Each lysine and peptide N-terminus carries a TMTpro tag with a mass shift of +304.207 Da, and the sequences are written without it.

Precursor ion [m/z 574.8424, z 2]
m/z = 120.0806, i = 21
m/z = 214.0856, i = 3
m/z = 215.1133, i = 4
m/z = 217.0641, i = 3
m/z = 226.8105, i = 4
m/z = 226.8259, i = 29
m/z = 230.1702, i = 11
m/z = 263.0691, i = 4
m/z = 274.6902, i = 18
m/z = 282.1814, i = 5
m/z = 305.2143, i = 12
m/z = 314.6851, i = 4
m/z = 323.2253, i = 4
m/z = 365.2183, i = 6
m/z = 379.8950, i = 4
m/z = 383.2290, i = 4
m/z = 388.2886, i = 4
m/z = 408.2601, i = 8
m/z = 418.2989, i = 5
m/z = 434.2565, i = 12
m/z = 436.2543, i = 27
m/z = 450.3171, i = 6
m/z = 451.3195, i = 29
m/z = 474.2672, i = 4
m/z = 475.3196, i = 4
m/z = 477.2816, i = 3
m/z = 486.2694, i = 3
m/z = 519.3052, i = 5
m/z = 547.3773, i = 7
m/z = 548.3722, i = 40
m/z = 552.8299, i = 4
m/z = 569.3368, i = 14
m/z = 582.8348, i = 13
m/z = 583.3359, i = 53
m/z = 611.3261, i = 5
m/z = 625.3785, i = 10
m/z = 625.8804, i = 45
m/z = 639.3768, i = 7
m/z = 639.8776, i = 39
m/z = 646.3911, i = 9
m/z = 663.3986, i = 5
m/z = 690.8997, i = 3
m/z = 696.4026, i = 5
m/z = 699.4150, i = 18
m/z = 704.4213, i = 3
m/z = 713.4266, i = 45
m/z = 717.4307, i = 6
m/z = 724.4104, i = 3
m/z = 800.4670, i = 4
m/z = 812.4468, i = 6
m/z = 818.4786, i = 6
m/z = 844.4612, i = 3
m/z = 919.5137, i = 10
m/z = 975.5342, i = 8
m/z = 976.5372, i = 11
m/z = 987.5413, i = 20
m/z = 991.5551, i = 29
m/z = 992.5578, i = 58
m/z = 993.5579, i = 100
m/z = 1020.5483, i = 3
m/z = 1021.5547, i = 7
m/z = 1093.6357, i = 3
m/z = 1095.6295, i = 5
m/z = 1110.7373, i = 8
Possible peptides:
* MPIATVGR	high, 90%
PTMs: only the fixed ones; Share of listed intensity explained: 17%; Precursor neutral mass: 1147.670 Da
Marked peaks:
y7: 713.4266
b1: 436.2543
b3: 646.3911
b4: 717.4307
b5: 818.4786
y2-NH3: 215.1133
y5-NH3: 486.2694
y7-NH3: 696.4026
b4-H2O: 699.4150
b5-H2O: 800.4670
a1: 408.2601
tag ion: 305.2143

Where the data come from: Proteins were cut into peptides with trypsin. Spectra from Orbitrap Fusion Lumos.